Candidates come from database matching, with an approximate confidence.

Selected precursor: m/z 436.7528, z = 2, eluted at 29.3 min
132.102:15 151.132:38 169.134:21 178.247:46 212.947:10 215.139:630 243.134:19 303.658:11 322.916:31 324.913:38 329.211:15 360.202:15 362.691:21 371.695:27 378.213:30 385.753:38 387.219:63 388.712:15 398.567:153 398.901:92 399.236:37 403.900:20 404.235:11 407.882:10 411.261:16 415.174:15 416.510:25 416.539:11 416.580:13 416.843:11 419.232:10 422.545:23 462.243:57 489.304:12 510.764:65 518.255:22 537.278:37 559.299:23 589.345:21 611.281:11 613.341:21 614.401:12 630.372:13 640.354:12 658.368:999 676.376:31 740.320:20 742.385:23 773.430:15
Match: VPGAHPVPV (0.99)
Mods: none | Source protein: Protein PML (PML, P29590) | Protein positions: 446-454 | Organism: Homo sapiens | Order not shown by the fragments: G3-H5
Annotated peaks: 215.139 (y2), 411.261 (y4), 676.376 (y7), 773.430 (y8), 387.219 (y8^2), 462.243 (b5), 559.299 (b6), 658.368 (b7), 378.213 (b8^2), 640.354 (b7-H2O), 169.134 (a2), 630.372 (a7)

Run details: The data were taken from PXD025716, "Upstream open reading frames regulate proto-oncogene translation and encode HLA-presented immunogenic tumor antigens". Sample: Homo sapiens. Recorded for this sample: material: CD34-enriched hematopoietic progenitor cells from mobilized blood; clinical group: benign (no hematological malignancy); extract: HLA class I peptides (W6/32 immunoaffinity); method: nano-LC-MS/MS, Orbitrap Fusion Lumos, CID, positive. The spectra come from peptides that were not subjected to protease digestion. Fragmented using CID.